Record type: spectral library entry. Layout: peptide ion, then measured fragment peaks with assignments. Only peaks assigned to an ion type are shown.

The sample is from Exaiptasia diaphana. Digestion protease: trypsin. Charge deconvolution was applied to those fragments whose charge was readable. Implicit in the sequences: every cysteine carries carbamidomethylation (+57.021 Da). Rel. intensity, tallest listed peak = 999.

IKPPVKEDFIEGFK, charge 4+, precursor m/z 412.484
(102.055,63) = E immonium
(120.081,302) = F immonium
(129.102,999) = y1-H2O
(130.086,126) = y1-NH3
(147.113,227) = y1
(225.160,11) = b2-NH3
(231.621,14) = y4-H2O^2
(242.186,166) = b2
(276.171,17) = y2-H2O
(294.181,103) = y2
(303.180,12) = b8^3
(351.203,303) = y3
(422.274,31) = internal-KPPV
(462.235,357) = y4-H2O
(480.245,485) = y4
(520.239,38) = internal-KEDF
(527.798,18) = b9^2
(593.327,42) = y5
(666.345,160) = internal-PPVKED
(716.363,77) = internal-PVKEDF
(1026.595,58) = a9
(1054.594,44) = b9
Reliability: near certain

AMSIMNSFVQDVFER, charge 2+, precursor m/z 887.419
(120.082,102) = F immonium
(175.091,331) = a2
(175.119,209) = y1
(203.085,356) = b2
(272.107,433) = b3-H2O
(290.118,432) = b3
(385.192,161) = b4-H2O
(550.301,466) = y4
(793.385,129) = y6
(892.451,331) = y7
(1039.522,297) = y8
(1126.552,526) = y9
(1240.600,679) = y10
(1371.632,999) = y11
Reliability: near certain

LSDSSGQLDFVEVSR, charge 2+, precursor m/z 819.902
(120.081,47) = F immonium
(175.119,66) = y1
(186.087,47) = internal-GQ
(201.123,75) = b2
(262.151,236) = y2
(298.140,62) = b3-H2O
(316.150,101) = b3
(360.152,51) = internal-SSGQ
(361.220,191) = y3
(375.190,57) = a4
(403.184,103) = b4
(490.263,425) = y4
(589.330,192) = y5
(675.296,87) = b7
(736.399,368) = y6
(851.425,985) = y7
(964.510,999) = y8
(1092.568,111) = y9
(1149.590,956) = y10
(1236.621,687) = y11
(1323.644,164) = y12
Reliability: near certain